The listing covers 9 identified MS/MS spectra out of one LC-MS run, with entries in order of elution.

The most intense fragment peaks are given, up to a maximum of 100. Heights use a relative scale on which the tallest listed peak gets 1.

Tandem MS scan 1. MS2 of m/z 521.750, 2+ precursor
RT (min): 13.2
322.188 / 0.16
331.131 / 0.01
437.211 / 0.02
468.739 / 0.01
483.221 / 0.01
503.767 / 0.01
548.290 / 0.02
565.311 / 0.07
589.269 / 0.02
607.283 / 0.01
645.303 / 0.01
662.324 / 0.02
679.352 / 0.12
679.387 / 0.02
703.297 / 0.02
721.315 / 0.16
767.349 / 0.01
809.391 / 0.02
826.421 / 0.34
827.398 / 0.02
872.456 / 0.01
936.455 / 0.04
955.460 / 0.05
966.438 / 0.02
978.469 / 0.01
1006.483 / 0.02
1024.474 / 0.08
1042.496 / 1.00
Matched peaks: {"322.188": "y(2)", "437.211": "y(3)", "548.290": "y(4)-NH3", "565.311": "y(4)", "589.269": "b(5)-NH3", "662.324": "y(5)-NH3", "679.352": "y(5)", "703.297": "b(6)-H2O", "721.315": "b(6)", "809.391": "y(6)-NH3", "826.421": "y(6)", "955.460": "y(7)", "1042.496": "precursor"}
Call: SEFNKDFR
Est. probability: 0.99

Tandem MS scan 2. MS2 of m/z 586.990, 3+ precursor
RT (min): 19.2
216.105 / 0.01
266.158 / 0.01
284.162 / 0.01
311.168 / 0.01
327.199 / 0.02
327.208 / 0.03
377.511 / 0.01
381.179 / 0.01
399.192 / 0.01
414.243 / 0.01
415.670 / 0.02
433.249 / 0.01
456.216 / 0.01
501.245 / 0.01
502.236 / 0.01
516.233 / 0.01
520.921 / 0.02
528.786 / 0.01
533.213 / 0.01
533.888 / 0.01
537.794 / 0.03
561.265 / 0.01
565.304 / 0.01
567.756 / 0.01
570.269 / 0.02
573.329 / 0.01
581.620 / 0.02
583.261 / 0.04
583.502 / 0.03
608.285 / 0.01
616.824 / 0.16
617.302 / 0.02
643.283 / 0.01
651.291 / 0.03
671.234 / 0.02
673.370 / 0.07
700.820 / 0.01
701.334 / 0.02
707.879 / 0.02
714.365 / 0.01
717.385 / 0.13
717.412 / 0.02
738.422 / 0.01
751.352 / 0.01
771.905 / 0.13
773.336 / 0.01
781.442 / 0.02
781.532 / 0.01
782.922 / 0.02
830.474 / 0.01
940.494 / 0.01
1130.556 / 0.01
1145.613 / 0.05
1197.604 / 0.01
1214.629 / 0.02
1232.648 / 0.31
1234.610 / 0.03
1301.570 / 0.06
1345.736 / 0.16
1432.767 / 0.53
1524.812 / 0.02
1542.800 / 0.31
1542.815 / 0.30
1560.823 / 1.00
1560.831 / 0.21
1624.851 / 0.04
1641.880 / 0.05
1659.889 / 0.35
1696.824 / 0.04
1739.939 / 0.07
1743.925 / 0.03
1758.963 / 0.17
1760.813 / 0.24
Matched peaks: {"327.199": "b(3)", "528.786": "y(9)-H2O^2", "537.794": "y(9)^2", "616.824": "y(11)^2", "673.370": "y(12)^2", "707.879": "y(13)-H2O^2", "771.905": "y(14)-H2O^2", "1145.613": "y(10)", "1214.629": "y(11)-H2O", "1232.648": "y(11)", "1345.736": "y(12)", "1432.767": "y(13)", "1542.815": "y(14)-H2O", "1560.823": "y(14)", "1641.880": "y(15)-H2O", "1659.889": "y(15)", "1758.963": "precursor"}
Call: VVQSISAQQEKETIAK
Est. probability: 0.90

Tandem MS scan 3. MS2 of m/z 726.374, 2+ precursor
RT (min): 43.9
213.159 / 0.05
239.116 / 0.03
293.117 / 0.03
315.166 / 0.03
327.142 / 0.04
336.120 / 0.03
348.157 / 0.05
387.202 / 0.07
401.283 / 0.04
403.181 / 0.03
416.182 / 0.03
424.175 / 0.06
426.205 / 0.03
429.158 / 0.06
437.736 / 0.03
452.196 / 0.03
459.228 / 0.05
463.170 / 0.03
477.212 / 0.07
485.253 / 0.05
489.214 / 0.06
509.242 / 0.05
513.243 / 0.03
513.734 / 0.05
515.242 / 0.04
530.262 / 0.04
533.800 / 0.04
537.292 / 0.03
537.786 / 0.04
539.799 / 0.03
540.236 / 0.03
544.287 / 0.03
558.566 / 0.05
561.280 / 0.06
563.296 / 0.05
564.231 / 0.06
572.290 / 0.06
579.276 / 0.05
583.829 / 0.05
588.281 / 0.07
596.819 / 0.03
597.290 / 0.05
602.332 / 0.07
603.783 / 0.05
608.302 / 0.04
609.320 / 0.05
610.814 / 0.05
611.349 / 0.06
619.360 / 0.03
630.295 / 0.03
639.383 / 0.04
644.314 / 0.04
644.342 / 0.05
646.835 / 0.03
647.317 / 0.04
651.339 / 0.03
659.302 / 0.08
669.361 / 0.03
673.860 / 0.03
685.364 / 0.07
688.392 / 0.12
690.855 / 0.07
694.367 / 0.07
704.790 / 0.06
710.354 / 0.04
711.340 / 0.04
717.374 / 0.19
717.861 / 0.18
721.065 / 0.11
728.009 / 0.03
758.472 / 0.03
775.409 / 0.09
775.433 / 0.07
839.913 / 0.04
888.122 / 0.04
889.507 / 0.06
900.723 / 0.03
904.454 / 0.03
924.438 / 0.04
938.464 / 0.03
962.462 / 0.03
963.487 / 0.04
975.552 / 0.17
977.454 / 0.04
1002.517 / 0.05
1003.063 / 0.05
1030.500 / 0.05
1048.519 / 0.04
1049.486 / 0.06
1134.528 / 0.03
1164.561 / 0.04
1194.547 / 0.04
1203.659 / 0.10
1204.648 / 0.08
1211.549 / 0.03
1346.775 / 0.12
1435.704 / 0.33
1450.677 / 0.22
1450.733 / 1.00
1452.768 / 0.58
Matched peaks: {"348.157": "b(3)", "401.283": "y(3)", "544.287": "y(10)-NH3^2", "564.231": "b(5)", "602.332": "y(11)^2", "659.302": "b(6)-H2O", "688.392": "y(6)", "717.374": "precursor-H2O^2", "717.861": "precursor-NH3^2", "775.433": "y(7)", "975.552": "y(9)", "1164.561": "b(11)", "1203.659": "y(11)"}
Call: TM(ox)VESLSSAELLR
Est. probability: 0.99

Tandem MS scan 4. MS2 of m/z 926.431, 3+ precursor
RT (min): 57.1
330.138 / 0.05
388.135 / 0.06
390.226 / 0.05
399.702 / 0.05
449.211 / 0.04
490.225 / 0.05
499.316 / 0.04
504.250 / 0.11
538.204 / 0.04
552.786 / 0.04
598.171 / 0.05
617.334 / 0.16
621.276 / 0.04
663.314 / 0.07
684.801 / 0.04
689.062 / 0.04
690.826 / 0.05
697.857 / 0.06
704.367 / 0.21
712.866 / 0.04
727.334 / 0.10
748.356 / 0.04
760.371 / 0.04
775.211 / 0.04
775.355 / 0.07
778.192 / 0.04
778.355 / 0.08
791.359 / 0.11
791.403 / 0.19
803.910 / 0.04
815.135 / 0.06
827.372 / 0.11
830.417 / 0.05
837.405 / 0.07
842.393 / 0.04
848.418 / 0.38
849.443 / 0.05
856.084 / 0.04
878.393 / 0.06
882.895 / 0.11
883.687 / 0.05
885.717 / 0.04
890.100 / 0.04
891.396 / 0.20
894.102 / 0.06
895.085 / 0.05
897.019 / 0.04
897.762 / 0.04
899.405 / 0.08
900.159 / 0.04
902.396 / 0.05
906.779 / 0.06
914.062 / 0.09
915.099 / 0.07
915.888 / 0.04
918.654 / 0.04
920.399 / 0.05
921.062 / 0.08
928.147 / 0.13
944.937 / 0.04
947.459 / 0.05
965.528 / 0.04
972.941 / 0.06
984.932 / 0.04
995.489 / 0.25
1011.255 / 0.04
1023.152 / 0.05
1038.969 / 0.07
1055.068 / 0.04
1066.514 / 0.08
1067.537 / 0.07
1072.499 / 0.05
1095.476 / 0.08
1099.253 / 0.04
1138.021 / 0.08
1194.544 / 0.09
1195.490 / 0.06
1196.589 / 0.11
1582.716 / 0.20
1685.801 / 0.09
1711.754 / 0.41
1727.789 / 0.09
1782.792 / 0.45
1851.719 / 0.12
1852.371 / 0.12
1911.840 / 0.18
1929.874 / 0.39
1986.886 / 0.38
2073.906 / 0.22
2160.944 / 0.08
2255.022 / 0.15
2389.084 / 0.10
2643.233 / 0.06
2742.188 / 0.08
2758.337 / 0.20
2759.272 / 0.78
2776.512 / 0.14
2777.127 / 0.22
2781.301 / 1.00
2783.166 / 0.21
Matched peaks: {"330.138": "int(NSQ)", "388.135": "int(EEE)", "504.250": "y(4)", "617.334": "y(5)", "704.367": "y(6)", "727.334": "b(12)^2", "775.355": "y(14)-NH3^2", "791.403": "y(7)", "830.417": "y(8)-H2O", "848.418": "y(8)", "882.895": "b(15)-H2O^2", "984.932": "b(17)-H2O^2", "995.489": "y(9)", "1066.514": "y(10)", "1194.544": "b(21)^2", "1582.716": "b(13)", "1711.754": "b(14)", "1782.792": "b(15)", "1911.840": "b(16)-H2O", "1929.874": "b(16)", "1986.886": "b(17)", "2073.906": "b(18)", "2160.944": "b(19)"}
Call: YRNNANDYLSIEEEAFGSSLNSQR
Est. probability: 0.90

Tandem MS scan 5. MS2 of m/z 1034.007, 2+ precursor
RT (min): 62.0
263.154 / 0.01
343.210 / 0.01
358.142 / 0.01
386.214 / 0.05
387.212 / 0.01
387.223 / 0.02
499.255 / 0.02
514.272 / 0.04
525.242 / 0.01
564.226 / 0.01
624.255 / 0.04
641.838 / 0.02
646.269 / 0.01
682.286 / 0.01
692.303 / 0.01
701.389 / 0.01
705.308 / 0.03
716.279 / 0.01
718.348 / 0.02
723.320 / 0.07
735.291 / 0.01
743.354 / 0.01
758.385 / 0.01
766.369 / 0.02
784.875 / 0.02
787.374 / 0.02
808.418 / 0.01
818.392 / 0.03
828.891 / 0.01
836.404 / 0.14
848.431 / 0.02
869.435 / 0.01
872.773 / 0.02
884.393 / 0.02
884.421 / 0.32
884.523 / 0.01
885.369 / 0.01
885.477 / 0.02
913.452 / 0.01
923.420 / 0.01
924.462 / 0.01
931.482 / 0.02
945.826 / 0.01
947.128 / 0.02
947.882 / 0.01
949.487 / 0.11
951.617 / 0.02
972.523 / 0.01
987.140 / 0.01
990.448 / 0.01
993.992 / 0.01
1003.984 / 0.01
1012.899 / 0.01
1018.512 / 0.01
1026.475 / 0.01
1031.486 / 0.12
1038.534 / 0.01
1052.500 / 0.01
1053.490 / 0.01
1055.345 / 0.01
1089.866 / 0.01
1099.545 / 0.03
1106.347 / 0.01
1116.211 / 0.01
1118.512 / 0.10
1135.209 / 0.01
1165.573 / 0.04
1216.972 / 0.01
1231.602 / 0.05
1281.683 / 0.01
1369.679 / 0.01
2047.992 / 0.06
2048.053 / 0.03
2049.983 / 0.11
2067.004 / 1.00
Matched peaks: {"386.214": "y(3)", "514.272": "y(4)", "624.255": "b(5)", "705.308": "b(6)-H2O", "723.320": "b(6)", "787.374": "y(7)", "818.392": "b(7)-H2O", "836.404": "b(7)", "884.421": "y(8)", "931.482": "b(8)-H2O", "949.487": "b(8)", "1018.512": "b(9)-H2O", "1031.486": "y(9)", "1118.512": "y(10)", "1165.573": "b(10)-H2O", "1231.602": "y(11)", "2067.004": "precursor"}
Call: TTEYEVLLSFPSGEQPNR
Est. probability: 0.99

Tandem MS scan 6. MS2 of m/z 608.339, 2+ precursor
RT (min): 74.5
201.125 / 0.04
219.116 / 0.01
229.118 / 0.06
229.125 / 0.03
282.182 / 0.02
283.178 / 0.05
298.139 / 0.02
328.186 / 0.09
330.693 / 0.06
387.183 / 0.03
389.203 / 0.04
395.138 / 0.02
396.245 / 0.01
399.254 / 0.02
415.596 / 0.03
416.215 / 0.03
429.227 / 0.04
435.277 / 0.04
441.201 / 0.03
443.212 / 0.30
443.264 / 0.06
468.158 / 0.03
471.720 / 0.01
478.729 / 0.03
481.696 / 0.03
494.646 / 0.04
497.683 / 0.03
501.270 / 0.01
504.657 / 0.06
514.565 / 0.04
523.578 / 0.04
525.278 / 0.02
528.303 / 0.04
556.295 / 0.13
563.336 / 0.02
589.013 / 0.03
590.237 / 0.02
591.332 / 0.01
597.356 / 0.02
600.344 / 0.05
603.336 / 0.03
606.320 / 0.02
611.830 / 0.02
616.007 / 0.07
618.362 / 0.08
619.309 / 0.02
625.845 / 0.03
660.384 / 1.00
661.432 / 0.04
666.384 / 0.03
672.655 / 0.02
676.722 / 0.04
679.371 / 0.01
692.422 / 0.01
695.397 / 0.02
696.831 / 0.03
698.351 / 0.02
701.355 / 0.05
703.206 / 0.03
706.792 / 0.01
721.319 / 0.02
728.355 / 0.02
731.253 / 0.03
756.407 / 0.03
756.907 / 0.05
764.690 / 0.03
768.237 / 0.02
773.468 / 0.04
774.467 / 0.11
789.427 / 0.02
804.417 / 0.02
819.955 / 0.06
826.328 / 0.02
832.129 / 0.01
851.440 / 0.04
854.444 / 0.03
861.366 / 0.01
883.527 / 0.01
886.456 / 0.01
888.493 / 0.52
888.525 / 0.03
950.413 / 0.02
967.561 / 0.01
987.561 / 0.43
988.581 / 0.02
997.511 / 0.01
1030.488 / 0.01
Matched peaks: {"201.125": "a(2)", "229.118": "b(2)", "328.186": "b(3)", "330.693": "y(5)^2", "435.277": "y(3)", "443.212": "b(4)", "528.303": "a(5)", "556.295": "b(5)", "563.336": "y(4)", "660.384": "y(5)", "773.468": "y(6)", "888.493": "y(7)", "987.561": "y(8)"}
Call: DIVDIPQLFR
Est. probability: 0.99

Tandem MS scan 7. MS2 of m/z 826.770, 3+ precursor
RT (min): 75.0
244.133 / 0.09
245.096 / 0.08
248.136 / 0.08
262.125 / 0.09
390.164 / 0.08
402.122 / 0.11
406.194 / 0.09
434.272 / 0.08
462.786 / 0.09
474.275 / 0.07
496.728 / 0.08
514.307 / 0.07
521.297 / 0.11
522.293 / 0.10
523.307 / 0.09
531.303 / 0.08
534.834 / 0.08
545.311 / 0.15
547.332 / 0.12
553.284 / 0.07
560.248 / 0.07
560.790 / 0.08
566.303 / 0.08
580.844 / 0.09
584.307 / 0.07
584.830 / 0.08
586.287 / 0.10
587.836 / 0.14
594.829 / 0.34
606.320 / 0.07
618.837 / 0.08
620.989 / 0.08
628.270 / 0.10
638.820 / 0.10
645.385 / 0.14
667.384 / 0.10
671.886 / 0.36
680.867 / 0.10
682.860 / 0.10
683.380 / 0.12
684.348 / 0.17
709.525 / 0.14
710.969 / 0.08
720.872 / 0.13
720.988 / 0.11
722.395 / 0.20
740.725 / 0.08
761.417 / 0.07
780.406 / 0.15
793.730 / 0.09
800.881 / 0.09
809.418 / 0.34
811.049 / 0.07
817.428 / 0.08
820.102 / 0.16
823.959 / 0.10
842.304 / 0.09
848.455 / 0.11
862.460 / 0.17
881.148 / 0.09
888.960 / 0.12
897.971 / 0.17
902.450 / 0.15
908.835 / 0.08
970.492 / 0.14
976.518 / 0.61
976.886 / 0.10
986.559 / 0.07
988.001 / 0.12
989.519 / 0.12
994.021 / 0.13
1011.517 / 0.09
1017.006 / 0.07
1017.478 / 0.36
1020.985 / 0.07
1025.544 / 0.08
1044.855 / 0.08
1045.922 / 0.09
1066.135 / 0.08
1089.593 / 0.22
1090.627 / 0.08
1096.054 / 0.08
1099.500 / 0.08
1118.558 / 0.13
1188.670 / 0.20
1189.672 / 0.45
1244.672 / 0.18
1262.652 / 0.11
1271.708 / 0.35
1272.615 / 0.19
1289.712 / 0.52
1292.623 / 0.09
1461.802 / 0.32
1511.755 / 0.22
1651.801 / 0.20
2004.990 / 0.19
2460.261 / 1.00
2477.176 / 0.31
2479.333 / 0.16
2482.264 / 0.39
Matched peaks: {"474.275": "b(4)", "521.297": "y(5)", "545.311": "b(9)^2", "586.287": "y(11)-H2O^2", "594.829": "b(10)^2", "667.384": "b(6)-NH3", "671.886": "b(12)-H2O^2", "684.348": "y(6)", "722.395": "b(13)-H2O^2", "780.406": "b(14)-NH3^2", "862.460": "b(15)^2", "888.960": "b(16)-H2O^2", "897.971": "b(16)^2", "902.450": "y(8)", "970.492": "b(17)-H2O^2", "976.518": "b(8)", "994.021": "y(18)-H2O^2", "1017.478": "y(9)", "1089.593": "b(9)", "1118.558": "y(10)", "1188.670": "b(10)", "1271.708": "b(11)-H2O", "1272.615": "y(12)-H2O", "1289.712": "b(11)", "1461.802": "b(13)", "2004.990": "y(18)"}
Call: VKVM(ox)PLYELVTATDFAYSSTVK
Est. probability: 0.99

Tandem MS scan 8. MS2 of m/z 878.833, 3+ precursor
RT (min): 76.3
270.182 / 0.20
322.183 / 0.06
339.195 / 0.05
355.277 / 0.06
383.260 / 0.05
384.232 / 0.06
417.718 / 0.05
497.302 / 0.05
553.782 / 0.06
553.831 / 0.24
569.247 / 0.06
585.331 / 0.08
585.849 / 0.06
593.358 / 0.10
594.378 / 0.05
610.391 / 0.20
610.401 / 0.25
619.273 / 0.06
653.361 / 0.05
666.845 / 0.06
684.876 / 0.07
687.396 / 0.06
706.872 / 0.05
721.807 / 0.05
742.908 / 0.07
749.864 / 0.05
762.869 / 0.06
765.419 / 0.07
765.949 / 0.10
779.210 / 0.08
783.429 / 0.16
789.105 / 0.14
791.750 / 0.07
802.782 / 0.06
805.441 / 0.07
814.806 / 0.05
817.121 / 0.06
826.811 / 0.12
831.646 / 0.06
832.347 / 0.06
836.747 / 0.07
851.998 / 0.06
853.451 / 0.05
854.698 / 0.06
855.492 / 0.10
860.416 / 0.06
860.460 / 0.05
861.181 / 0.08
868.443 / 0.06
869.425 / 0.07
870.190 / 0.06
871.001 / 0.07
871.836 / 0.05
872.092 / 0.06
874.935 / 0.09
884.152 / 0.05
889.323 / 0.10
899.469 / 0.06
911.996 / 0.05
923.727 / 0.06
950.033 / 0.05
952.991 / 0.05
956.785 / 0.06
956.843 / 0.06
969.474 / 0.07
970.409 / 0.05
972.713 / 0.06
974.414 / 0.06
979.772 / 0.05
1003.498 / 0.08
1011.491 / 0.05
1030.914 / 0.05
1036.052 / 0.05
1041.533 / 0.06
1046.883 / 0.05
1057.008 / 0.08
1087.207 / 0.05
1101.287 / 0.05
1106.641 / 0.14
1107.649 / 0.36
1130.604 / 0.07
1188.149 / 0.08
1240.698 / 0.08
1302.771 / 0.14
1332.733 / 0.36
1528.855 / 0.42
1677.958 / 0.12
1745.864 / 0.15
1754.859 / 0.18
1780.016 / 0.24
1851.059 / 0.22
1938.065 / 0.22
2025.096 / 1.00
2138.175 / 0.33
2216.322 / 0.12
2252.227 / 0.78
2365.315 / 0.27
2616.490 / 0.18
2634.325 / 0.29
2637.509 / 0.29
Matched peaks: {"270.182": "b(3)", "383.260": "b(4)", "497.302": "b(5)", "553.831": "y(10)^2", "585.331": "b(12)^2", "593.358": "b(6)-NH3", "610.391": "b(6)", "706.872": "b(14)-NH3^2", "765.419": "y(7)-H2O", "783.429": "y(7)", "789.105": "y(22)^3", "855.492": "b(9)", "1106.641": "y(10)", "1302.771": "y(12)", "1332.733": "b(13)", "1528.855": "b(15)", "1780.016": "y(16)", "1851.059": "y(17)", "1938.065": "y(18)", "2025.096": "y(19)", "2138.175": "y(20)", "2252.227": "y(21)", "2365.315": "y(22)"}
Call: GVILNISSATGRYPVPLLTIYSATK
Est. probability: 0.90

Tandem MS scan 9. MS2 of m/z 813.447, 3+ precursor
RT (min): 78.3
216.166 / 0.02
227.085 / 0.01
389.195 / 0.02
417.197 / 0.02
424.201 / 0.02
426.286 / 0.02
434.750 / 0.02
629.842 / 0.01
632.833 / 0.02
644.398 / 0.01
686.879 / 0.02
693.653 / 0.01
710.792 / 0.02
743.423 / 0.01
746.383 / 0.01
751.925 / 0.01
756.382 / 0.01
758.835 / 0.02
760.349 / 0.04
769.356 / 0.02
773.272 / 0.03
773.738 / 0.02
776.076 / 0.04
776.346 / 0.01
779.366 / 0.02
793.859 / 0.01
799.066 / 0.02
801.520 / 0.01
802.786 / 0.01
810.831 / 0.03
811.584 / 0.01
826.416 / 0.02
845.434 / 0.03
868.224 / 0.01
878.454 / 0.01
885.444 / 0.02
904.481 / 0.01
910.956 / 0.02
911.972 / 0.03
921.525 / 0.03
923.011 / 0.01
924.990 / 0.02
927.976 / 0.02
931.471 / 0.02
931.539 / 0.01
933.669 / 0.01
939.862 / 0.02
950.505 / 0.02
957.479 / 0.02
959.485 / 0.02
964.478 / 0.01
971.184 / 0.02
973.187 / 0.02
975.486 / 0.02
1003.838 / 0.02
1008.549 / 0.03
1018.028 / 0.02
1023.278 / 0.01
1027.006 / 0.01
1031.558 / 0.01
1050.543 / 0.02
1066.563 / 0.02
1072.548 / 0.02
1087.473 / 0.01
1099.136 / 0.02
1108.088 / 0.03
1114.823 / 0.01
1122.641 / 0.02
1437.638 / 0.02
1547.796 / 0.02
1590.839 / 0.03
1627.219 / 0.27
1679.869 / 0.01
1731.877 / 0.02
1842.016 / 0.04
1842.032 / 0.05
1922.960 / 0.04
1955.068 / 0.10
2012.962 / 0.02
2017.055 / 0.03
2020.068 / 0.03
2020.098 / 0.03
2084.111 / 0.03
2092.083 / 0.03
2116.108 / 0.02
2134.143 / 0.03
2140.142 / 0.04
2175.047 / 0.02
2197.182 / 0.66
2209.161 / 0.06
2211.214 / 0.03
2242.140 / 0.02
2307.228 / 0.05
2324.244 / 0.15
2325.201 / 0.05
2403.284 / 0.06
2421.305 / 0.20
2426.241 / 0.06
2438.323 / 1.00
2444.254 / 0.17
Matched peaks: {"629.842": "y(11)^2", "1050.543": "b(10)-NH3", "1842.016": "y(16)", "1955.068": "y(17)", "2140.142": "y(19)", "2197.182": "y(20)", "2307.228": "y(21)-H2O", "2325.201": "y(21)", "2438.323": "precursor"}
Call: LQGGQIEEVILQAENELSLARK
Est. probability: 0.90

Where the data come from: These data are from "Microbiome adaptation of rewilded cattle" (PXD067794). The sample analysed here came from Bos taurus. The study examines the gut microbiome of a herd of rewilded cattle foraging on forest plants, grasses and seaweeds, using metagenomics, metaproteomics and plant DNA sequencing. Faecal samples from one collection period were analysed by metaproteomics to see which forages are digested and how microbial functions look. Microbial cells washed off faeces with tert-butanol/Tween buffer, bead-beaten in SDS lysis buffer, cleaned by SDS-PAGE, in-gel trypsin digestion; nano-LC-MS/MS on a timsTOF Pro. The protease here was trypsin. Instrument used: timsTOF Pro.